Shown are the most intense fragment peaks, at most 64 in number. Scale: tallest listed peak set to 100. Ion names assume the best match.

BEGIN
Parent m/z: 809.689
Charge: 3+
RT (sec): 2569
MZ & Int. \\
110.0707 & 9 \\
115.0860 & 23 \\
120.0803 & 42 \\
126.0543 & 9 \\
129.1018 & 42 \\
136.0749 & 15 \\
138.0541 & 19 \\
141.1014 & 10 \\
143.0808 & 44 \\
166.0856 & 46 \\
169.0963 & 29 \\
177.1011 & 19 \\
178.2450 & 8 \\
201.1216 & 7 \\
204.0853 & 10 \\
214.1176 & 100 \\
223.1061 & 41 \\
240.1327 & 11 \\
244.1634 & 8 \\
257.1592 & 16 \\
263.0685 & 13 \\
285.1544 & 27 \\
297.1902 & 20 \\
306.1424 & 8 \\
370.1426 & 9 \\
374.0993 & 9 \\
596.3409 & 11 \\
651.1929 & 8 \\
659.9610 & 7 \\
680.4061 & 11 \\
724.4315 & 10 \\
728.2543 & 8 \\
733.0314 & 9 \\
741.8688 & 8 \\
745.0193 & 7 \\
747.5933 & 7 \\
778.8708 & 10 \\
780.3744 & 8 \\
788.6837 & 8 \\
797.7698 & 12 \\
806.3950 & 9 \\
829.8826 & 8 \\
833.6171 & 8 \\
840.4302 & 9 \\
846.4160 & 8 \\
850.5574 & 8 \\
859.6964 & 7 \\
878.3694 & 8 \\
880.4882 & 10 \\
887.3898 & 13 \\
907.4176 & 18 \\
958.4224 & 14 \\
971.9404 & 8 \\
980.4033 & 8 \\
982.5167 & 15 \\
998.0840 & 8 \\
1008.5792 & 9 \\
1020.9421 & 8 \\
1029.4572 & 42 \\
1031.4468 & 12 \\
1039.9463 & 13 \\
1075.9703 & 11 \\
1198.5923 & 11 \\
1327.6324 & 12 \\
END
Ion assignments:
166.09 → y1
223.11 → y2
370.14 → y3
143.08 → b2
214.12 → b3
285.15 → b4
680.41 → b8
880.49 → b10
1008.58 → b11
741.87 → b15(2+)
806.40 → b16(2+)
907.42 → b18(2+)
971.94 → b19(2+)
1029.46 → b20(2+)
306.14 → y3-CH4SO
1020.94 → b20-NH3(2+)
115.09 → a2
257.16 → a4
141.10 → int. AP-CO
169.10 → int. AP
240.13 → int. AAP
263.07 → int. DM(+15.99)
297.19 → int. PAK
596.34 → int. PAKVEA
120.08 → imm F
Possible sequences:
  AAAAPAKVEAKEESEESDEDM(+15.99)GF	0.99
Chemical formula: C100H155N25O43S
Share of listed intensity explained: 57%
Neutral mass: 2426.045 Da

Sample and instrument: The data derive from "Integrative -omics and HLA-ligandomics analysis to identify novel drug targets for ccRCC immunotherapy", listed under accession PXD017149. The sample was prepared from Homo sapiens. Conditions of this sample: material: tumor tissue; clinical group: clear cell renal cell carcinoma; extract: HLA class II peptides (Tü39 and L243 immunoprecipitation). The peptides were measured without protease digestion. MS/MS on LTQ Orbitrap, fragmentation by HCD.